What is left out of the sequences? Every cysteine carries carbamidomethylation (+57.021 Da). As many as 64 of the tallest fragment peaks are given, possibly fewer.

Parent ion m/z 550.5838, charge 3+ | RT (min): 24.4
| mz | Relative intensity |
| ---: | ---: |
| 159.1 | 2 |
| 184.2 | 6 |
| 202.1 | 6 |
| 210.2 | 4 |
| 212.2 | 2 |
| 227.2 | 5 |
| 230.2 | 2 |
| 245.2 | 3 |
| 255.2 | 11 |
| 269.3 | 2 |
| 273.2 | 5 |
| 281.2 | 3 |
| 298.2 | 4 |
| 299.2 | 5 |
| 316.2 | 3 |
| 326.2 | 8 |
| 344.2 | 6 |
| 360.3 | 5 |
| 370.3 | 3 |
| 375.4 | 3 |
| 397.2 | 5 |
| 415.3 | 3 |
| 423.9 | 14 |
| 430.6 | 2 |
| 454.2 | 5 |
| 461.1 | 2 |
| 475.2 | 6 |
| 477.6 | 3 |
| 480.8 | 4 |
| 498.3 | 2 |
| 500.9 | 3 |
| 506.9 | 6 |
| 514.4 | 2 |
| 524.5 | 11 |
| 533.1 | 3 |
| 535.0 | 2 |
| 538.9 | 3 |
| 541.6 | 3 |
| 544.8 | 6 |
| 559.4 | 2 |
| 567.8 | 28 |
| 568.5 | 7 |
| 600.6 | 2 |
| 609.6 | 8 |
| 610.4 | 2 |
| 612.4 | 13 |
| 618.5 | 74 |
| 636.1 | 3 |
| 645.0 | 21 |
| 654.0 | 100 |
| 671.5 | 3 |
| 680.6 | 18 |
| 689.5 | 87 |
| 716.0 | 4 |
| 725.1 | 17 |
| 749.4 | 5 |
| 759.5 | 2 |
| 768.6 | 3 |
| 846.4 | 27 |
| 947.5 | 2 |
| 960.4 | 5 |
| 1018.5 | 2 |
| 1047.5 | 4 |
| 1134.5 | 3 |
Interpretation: GGSAAATSSNPHHDNAR
Est. probability: 0.99
Molecular formula: C64H100N26O26; Theoretical neutral mass: 1648.7302 Da; Share of listed intensity explained: 82%; Backbone bonds with an ion: 13 of 16; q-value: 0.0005; From protein: Mitochondrial fission factor (MFF, A0A6J0TIN8); Neutral mass: 1648.730 Da
Assignments: 184.2 (b3-H2O) | 202.1 (b3) | 245.2 (a4) | 255.2 (b4-H2O) | 273.2 (b4) | 316.2 (a5) | 326.2 (b5-H2O) | 344.2 (b5) | 360.3 (y3) | 375.4 (y6++) | 397.2 (b6-H2O) | 415.3 (b6) | 423.9 (y7++) | 475.2 (y4) | 480.8 (y8++) | 524.5 (y9++) | 567.8 (y10++) | 612.4 (y5) | 618.5 (y11++) | 645.0 (y12-H2O++) | 654.0 (y12++) | 680.6 (y13-H2O++) | 689.5 (y13++) | 725.1 (y14++) | 749.4 (y6) | 768.6 (y15++) | 846.4 (y7) | 960.4 (y8) | 1047.5 (y9) | 1134.5 (y10)

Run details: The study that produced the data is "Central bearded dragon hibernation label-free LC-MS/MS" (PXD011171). Source species: Pogona vitticeps. Protease used: trypsin. Mass spectrometer: Orbitrap Fusion Lumos. MS2 resolution: low (0.5 m/z tolerance).